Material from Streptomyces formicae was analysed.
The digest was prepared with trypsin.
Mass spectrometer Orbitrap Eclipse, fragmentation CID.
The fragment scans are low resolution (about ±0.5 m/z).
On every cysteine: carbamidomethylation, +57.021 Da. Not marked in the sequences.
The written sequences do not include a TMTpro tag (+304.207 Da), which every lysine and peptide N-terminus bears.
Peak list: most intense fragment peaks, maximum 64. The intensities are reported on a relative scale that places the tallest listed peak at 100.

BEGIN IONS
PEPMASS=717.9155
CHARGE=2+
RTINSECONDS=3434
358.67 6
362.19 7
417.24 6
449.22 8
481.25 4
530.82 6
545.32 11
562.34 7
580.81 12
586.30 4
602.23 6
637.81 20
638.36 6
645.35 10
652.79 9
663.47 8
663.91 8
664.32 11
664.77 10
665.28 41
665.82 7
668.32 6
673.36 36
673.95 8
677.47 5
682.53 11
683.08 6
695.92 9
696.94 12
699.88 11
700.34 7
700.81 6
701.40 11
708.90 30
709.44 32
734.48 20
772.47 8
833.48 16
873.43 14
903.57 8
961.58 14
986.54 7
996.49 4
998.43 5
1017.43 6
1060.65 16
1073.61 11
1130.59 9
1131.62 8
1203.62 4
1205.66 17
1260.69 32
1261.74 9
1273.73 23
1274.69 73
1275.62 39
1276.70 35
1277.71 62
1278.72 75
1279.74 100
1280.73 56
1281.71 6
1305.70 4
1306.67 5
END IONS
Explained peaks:
* 602.23 = y5
* 701.40 = y6
* 772.47 = y7
* 873.43 = y8
* 986.54 = y9
* 1073.61 = y10
* 362.19 = b1
* 449.22 = b2
* 562.34 = b3
* 663.47 = b4
* 734.48 = b5
* 833.48 = b6
* 961.58 = b7
* 1060.65 = b8
* 1260.69 = b10
* 545.32 = b3-17
* 645.35 = b4-18
* 708.90 = precursor-18^2+
* 1261.74 = b10 13C
Hits:
- GSLTAVQVAER - confident
Modified residues: only the fixed ones
Theoretical neutral mass: 1433.8163 Da
Precursor error: +0.1 ppm
Bond coverage: 9 of 10